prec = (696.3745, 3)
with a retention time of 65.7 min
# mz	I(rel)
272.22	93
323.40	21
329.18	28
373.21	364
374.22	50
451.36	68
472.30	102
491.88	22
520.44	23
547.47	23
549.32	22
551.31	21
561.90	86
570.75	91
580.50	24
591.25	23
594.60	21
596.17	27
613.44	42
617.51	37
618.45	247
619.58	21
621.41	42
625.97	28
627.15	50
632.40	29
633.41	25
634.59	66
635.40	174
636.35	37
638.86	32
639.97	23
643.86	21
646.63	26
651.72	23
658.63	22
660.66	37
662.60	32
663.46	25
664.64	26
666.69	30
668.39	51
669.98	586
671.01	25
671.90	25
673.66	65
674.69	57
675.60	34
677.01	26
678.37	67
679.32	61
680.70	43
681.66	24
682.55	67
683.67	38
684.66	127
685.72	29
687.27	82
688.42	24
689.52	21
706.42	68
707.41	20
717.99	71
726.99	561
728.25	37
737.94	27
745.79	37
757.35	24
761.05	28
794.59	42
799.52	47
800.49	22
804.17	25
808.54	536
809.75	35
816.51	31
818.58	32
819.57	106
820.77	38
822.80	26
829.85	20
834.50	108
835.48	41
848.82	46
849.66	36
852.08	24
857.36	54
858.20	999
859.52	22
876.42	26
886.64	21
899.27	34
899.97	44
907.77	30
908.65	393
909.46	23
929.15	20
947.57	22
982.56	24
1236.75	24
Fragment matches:
mz,ion
272.22,y2
373.21,y3
374.22,y3 13C
472.30,y4
561.90,b8-H2O(2+)
570.75,b8(2+)
618.45,b9-H2O(2+) or y5-NH3
635.40,y5
636.35,y5 13C
706.42,y6
707.41,y6 13C
726.99,b11(2+)
808.54,b12(2+)
816.51,y7-H2O
819.57,b5
820.77,b5 13C
834.50,y7
835.48,y7 13C
858.20,b13(2+)
908.65,b14(2+)
947.57,y8
982.56,b6
Suggested sequence: [TMTpro]-SIEGQYGTLQAYVTPR (99%)
Mods: a TMTpro tag on the N-terminus
Theoretical neutral mass: 2086.1020 Da
Bond coverage: 9 of 15
From protein: BBSome complex member BBS7 (BBS7, Q8IWZ6)
Residues: 460-475
Precursor neutral mass: 2086.102 Da
Order taken from the database: S1-Q5, G7-T8, P15-R16

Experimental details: Biological source: Homo sapiens. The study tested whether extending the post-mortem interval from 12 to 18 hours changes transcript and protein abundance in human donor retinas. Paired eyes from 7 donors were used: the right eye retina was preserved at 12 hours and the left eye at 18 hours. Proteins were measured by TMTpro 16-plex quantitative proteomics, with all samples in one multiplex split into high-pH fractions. Experimental condition: material: retina (macular punch inferior to fovea); mixed in multiplex: post-mortem interval 12 h and 18 h, 7 donors; fraction: high pH fraction 27% acetonitrile. Proteins were cut into peptides with trypsin. Tandem mass spectra were obtained on Orbitrap Eclipse by means of CID fragmentation. Expect fragment mass errors of up to 0.5 m/z.